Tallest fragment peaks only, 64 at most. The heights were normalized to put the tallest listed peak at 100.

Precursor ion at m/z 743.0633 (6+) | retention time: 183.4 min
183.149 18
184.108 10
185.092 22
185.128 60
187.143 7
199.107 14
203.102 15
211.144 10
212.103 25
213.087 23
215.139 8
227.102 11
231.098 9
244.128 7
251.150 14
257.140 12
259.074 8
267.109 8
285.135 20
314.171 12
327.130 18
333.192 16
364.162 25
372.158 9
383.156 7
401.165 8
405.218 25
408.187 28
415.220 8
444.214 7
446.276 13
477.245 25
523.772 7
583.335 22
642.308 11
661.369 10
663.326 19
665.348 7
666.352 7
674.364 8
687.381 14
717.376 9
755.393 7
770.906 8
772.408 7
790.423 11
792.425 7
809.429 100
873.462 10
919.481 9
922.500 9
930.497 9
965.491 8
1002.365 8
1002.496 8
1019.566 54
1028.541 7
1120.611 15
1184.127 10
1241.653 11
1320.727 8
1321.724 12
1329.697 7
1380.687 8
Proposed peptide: AIETPNDTTLIFHFYKPVPEHLALFHTSLTPLPEHLWK - highly likely, 90%
Intensity explained: 49%
Bonds covered: 10 of 37
Taxon: Chlorobaculum tepidum
Measured neutral mass: 4452.336 Da
Order taken from the database: A1-I2, P5-T27, S28-L29, P31-L32, P33-E34, W37-K38
Marked peaks:
| m/z | ion |
|---|---|
| 333.192 | y2 |
| 446.276 | y3 |
| 583.335 | y4 |
| 809.429 | y6 |
| 405.218 | y6(2+) |
| 1019.566 | y8 |
| 1120.611 | y9 |
| 1320.727 | y11 |
| 185.128 | b2 |
| 314.171 | b3 |
| 415.220 | b4 |
| 327.130 | int. PND |
| 364.162 | int. PEH |
| 477.245 | int. PEHL |
| 642.308 | int. PNDTTL |
| 661.369 | int. PEHLAL |
| 663.326 | int. PEHLW |
| 687.381 | int. PLPEHL |
| 1321.724 | y11 13C |

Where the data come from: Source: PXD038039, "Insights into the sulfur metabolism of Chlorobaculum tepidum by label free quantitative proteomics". In terms of species, the sample is from Chlorobaculum tepidum TLS. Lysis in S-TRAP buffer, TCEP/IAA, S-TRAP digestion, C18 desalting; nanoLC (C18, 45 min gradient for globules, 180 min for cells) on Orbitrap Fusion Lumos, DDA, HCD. Protease used: trypsin. Ions fragmented via HCD.